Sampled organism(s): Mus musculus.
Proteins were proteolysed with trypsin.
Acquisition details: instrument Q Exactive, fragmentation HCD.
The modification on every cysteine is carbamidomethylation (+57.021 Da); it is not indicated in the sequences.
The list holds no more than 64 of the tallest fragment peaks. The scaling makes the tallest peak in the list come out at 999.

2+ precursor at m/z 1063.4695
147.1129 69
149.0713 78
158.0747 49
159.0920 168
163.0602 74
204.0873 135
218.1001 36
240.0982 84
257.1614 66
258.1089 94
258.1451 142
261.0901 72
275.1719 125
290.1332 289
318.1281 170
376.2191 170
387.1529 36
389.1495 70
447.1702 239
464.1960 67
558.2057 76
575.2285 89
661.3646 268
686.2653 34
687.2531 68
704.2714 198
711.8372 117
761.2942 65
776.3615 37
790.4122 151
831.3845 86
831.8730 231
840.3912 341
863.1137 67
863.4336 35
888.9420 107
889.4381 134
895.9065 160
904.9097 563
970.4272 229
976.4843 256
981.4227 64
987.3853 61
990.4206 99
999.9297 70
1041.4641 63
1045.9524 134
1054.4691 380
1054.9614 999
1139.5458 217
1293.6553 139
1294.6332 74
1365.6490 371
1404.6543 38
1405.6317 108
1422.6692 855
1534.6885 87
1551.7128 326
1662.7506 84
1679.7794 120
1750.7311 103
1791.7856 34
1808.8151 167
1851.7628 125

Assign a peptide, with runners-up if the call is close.
#1 WMEQEGPEYWERETQK, probability 99%

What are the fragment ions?
y1 = 147.1129, immonium W = 159.0920, internal EQ-H2O = 240.0982, y2-H2O = 257.1614, internal EQ = 258.1089, y2-NH3 = 258.1451, internal ME = 261.0901, y2 = 275.1719, a2 = 290.1332, b2 = 318.1281, y3 = 376.2191, internal EQE = 387.1529, internal MEQ = 389.1495, b3 = 447.1702, b4-NH3 = 558.2057, b4 = 575.2285, y5 = 661.3646, b5-H2O = 686.2653, b5-NH3 = 687.2531, b5 = 704.2714, y11^2+ = 711.8372, b6 = 761.2942, y12^2+ = 776.3615, y6 = 790.4122, y13-H2O^2+ = 831.3845, y13-NH3^2+ = 831.8730, y13^2+ = 840.3912, y14-H2O^2+ = 895.9065, y14^2+ = 904.9097, y15^2+ = 970.4272, y7 = 976.4843, b15-H2O^2+ = 981.4227, b8 = 987.3853, b15^2+ = 990.4206, prec-H2O^2+ = 1054.4691, prec-NH3^2+ = 1054.9614, y8 = 1139.5458, y10 = 1365.6490, y11-H2O = 1404.6543, y11-NH3 = 1405.6317, y11 = 1422.6692, y12-NH3 = 1534.6885, y12 = 1551.7128, y13-NH3 = 1662.7506, y13 = 1679.7794, b13 = 1750.7311, y14-NH3 = 1791.7856, y14 = 1808.8151, b14 = 1851.7628

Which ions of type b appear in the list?
b2, b3, b4, b5, b6, b8, b13, b14 and b15.

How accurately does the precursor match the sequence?
The calculated value is m/z 1063.4678, and the resulting error is +1.6 ppm.

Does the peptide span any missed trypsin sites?
1 missed, following R12.